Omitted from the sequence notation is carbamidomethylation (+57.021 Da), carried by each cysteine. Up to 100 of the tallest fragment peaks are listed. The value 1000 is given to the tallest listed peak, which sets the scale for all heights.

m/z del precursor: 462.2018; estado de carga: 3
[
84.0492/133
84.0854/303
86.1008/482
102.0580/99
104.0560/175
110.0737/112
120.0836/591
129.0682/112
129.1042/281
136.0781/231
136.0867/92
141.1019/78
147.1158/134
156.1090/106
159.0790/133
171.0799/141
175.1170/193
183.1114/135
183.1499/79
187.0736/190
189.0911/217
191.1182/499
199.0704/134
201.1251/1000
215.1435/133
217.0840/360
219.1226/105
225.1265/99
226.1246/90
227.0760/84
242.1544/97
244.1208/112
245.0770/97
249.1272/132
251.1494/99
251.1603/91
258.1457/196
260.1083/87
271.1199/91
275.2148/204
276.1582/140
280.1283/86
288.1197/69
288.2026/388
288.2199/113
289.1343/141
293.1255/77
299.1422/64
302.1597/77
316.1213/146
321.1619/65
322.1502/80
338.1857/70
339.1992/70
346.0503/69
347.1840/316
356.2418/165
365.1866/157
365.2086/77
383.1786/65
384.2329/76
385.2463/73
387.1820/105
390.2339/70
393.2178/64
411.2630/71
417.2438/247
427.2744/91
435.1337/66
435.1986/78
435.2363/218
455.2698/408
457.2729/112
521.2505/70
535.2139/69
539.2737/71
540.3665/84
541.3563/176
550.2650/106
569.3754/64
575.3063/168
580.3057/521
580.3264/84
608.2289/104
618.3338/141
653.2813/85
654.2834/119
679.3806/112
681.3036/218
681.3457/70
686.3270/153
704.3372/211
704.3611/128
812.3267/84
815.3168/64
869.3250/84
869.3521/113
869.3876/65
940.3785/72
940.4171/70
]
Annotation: 435.2363 is y3; 550.2650 is y4; 681.3036 is y5; 869.3521 is y7; 940.4171 is y8; 201.1251 is a2
Candidates, best first:
* DLTDAGMMDCKK: 0.90
Modified residues: only the fixed ones
Precursor error: +0.2 ppm
Share of listed intensity explained: 11%
Backbone bonds with an ion: 5 of 11
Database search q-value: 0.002
Source protein: Elongation factor Ts (tsf, P55975)
Protein's organism: Helicobacter pylori
Precursor neutral mass: 1383.584 Da

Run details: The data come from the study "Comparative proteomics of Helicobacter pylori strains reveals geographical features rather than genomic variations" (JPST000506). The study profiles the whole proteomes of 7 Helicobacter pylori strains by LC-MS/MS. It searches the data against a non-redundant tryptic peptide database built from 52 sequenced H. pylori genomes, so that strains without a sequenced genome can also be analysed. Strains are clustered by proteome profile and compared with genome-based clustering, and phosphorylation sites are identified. Experimental condition: organism: Helicobacter pylori. Digestion was done with trypsin.